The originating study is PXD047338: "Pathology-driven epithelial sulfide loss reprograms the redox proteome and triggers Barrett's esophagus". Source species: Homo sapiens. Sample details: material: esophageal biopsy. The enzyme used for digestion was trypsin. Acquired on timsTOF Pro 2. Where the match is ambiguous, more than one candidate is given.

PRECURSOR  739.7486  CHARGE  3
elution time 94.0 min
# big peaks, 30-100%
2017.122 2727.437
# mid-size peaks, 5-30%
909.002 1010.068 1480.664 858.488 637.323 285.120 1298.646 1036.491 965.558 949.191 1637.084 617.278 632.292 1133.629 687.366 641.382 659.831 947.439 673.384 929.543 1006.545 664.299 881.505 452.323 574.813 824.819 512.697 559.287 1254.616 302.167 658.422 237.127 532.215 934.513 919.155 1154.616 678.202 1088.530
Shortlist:
1. SISITSALLTEKDAELEKLR, 90%
Theoretical neutral mass: 2216.2264 Da; Share of listed intensity explained: 28%; Bonds covered: 5 of 19; Source protein: CAP-Gly domain-containing linker protein 1 (CLIP1, P30622); Observed mass: 2216.224 Da; Order not shown by the fragments: S1-I2, T5-D13, A14-E15, L16-R20
Fragment annotation: y5 at 658.422 | y7 at 858.488 | y16++ at 909.002 | y17++ at 965.558 | y18 at 2017.122